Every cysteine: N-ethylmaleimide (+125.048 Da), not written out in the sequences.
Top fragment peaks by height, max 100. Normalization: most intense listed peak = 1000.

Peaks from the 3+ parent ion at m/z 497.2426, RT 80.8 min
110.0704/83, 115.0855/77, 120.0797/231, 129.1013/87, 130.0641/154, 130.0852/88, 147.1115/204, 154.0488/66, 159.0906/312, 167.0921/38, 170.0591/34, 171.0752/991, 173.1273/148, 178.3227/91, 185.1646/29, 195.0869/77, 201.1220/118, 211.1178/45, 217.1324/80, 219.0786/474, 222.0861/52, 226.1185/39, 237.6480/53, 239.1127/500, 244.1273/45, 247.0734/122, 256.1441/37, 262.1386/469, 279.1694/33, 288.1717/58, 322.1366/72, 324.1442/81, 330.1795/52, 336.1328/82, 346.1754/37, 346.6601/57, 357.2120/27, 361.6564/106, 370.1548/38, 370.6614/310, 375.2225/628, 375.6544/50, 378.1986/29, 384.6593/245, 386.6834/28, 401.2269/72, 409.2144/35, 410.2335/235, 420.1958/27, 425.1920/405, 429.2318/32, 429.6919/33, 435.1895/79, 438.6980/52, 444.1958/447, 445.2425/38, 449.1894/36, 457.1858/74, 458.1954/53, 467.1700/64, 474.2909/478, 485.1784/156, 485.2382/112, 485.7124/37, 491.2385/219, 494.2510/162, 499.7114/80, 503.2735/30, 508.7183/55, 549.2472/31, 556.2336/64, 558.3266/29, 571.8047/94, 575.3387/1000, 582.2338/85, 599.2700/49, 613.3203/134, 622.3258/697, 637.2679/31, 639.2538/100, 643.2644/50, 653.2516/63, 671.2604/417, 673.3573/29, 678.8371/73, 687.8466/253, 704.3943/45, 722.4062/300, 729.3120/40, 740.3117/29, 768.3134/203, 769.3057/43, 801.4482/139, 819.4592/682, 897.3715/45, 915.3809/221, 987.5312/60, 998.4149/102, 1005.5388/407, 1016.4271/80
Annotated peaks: 147.1115 = y1; 262.1386 = y2; 375.2225 = y3; 474.2909 = y4; 237.6480 = y4²⁺; 575.3387 = y5; 288.1717 = y5²⁺; 722.4062 = y6; 819.4592 = y7; 410.2335 = y7²⁺; 1005.5388 = y8; 503.2735 = y8²⁺; 571.8047 = y9²⁺; 622.3258 = y10²⁺; 687.8466 = y11²⁺; 247.0734 = b2; 485.1784 = b4; 671.2604 = b5; 336.1328 = b5²⁺; 768.3134 = b6; 384.6593 = b6²⁺; 915.3809 = b7; 458.1954 = b7²⁺; 1016.4271 = b8; 508.7183 = b8²⁺; 129.1013 = y1-H2O; 130.0852 = y1-NH3; 244.1273 = y2-H2O; 357.2120 = y3-H2O; 279.1694 = y5-H2O²⁺; 704.3943 = y6-H2O; 801.4482 = y7-H2O; 401.2269 = y7-H2O²⁺; 987.5312 = y8-H2O; 613.3203 = y10-H2O²⁺; 678.8371 = y11-H2O²⁺; 467.1700 = b4-H2O; 653.2516 = b5-H2O; 375.6544 = b6-H2O²⁺; 897.3715 = b7-H2O; 449.1894 = b7-H2O²⁺; 998.4149 = b8-H2O; 499.7114 = b8-H2O²⁺; 549.2472 = b9-H2O²⁺; 219.0786 = a2; 457.1858 = a4; 643.2644 = a5; 740.3117 = a6; 491.2385 = parent-H2O³⁺; 173.1273 = internal TV-CO; 201.1220 = internal TV; 211.1178 = internal TH-CO; 239.1127 = internal TH; 324.1442 = internal HW; 346.1754 = internal PFT; 370.1548 = internal MTH; 425.1920 = internal THW; 429.2318 = internal TVID; 445.2425 = internal PFTV; 556.2336 = internal MTHW; 558.3266 = internal PFTVI; 673.3573 = internal PFTVID; 110.0704 = imm. H; 120.0797 = imm. F; 159.0906 = imm. W
Possible identities:
* DMTHWPFTVIDK | 99%
Mods: none | Calculated mass: 1488.7071 Da | Precursor error: -0.8 ppm

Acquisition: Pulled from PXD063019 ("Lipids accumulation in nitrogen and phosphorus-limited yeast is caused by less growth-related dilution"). The study covers Yarrowia lipolytica and Rhodotorula toruloides. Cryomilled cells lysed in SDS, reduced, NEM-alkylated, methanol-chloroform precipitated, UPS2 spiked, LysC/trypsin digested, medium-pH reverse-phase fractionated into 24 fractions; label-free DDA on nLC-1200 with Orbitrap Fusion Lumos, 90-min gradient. Peptides were produced with trypsin as the protease. Ion dissociation was performed by HCD.